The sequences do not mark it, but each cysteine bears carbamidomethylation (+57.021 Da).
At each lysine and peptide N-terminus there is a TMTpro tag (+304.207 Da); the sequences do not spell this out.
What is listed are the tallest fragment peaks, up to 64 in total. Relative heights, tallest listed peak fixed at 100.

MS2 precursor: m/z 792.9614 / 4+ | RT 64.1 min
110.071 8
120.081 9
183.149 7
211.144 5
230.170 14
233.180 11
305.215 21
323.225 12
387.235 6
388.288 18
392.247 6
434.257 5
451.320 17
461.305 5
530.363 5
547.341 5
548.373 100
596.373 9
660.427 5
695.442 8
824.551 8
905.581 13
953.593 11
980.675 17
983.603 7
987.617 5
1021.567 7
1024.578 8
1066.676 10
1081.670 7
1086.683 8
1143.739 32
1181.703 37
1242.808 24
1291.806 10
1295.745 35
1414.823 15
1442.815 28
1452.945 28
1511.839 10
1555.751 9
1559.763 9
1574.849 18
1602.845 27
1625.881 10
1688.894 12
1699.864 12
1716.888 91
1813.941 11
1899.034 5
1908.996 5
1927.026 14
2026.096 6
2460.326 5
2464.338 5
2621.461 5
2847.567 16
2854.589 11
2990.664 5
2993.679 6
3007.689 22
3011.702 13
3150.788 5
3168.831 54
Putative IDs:
#1 SKELDNFCNPIVYKPK (confidence 99%)
Mods: only the fixed ones | Elemental formula: C120[13C]28H238N26[15N]8O38S | Monoisotopic mass: 3167.8159 Da | Precursor error: +0.2 ppm | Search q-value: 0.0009 | From protein: Heat shock 70 kDa protein 4L (Hspa4l, F7F2F3) | Residues: 954-969 | Organism: Rattus norvegicus | Stretches of unproven order: none
What each peak is: 120.081 Imm-F, 183.149 internal PI-CO, 211.144 internal PI, 305.215 whole tag, 392.247 b1, 451.320 y1, 530.363 y2-H2O, 548.373 y2, 596.373 internal YK, 695.442 internal VYK, 824.551 b2, 905.581 internal PIVYK, 953.593 b3, 980.675 y3, 1066.676 b4, 1143.739 y4, 1181.703 b5, 1242.808 y5, 1295.745 b6, 1414.823 a7, 1442.815 b7, 1452.945 y7, 1574.849 a8, 1602.845 b8, 1688.894 a9, 1699.864 b9-NH3, 1716.888 b9, 1813.941 b10, 1899.034 a11, 1927.026 b11, 2026.096 b12, 2621.461 b14, 3168.831 precursor

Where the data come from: Sample organism: Rattus norvegicus. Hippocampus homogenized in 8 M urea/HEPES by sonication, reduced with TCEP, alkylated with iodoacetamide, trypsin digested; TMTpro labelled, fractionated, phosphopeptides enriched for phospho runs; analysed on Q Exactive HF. Experimental condition: material: hippocampus; time: aged (70 weeks old at start); tmt mix: ethanol gavage and water gavage rats; fraction: 15. Digested with trypsin. Instrument | Q Exactive HF.